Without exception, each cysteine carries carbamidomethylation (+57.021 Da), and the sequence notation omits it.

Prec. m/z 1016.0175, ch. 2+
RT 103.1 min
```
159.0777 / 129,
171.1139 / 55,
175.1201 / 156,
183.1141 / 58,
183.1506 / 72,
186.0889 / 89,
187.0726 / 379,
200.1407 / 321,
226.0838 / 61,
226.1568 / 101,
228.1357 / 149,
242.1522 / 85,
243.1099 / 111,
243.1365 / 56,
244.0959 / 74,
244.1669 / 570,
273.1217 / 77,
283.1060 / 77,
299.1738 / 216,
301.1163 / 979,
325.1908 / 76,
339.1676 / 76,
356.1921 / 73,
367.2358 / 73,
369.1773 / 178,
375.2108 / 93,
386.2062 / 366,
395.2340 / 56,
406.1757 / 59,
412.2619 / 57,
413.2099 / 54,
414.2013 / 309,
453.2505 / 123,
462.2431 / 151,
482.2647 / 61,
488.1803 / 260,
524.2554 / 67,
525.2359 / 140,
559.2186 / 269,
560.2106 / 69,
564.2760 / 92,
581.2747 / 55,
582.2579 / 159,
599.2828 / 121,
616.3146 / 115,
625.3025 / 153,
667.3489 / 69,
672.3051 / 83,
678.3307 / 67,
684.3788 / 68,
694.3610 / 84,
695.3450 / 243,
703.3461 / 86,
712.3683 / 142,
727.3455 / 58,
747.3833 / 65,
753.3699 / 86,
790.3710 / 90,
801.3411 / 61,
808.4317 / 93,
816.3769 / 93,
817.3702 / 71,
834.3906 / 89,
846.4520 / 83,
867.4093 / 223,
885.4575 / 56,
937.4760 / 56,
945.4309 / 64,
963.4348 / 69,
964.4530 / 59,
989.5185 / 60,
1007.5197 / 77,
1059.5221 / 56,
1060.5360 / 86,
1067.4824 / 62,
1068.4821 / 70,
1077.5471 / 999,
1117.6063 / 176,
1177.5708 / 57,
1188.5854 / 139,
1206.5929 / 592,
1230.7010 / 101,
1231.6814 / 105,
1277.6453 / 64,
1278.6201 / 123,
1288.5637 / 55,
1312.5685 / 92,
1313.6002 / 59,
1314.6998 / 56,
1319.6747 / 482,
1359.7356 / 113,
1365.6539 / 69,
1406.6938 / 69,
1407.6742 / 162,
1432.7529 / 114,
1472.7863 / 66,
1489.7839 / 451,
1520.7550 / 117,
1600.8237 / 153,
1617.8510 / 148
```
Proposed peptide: GENIQGLIEPINQYSMPK
Match probability: 0.99
Precursor error: +3.0 ppm | Matched intensity: 68% | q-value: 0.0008
Assignments:
a2 159.0777
internal-GL 171.1139
internal-QG 186.0889
b2 187.0726
internal-NI-CO 200.1407
internal-EN-H2O 226.0838
y2-H2O 226.1568
internal-NI 228.1357
internal-IQ 242.1522
internal-NQ 243.1099
internal-IE 243.1365
internal-EN 244.0959
y2 244.1669
a3 273.1217
b3-H2O 283.1060
internal-IQG 299.1738
b3 301.1163
internal-PIN 325.1908
y3 375.2108
a4 386.2062
internal-NQY 406.1757
internal-IQGL 412.2619
b4 414.2013
internal-PINQ 453.2505
y4 462.2431
b5-H2O 524.2554
b5-NH3 525.2359
b6-H2O 581.2747
b6-NH3 582.2579
b6 599.2828
internal-PINQY 616.3146
y5 625.3025
b7-H2O 694.3610
b7-NH3 695.3450
internal-PINQYS 703.3461
b7 712.3683
y6 753.3699
b8-NH3 808.4317
y7 867.4093
b9-NH3 937.4760
y9 1077.5471
y10-H2O 1188.5854
y10 1206.5929
y11 1319.6747
y12 1432.7529
y13 1489.7839
y14-NH3 1600.8237
y14 1617.8510

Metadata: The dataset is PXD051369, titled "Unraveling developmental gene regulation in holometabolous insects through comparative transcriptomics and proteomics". organism=Bombyx mori. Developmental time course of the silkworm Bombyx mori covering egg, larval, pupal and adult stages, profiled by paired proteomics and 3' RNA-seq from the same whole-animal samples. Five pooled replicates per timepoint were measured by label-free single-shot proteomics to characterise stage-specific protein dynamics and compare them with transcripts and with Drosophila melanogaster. Recorded for this sample: material: whole animal; time: egg, freshly laid (white); stage: egg. Digest: trypsin. Recorded with HCD fragmentation (instrument: Orbitrap Exploris 480).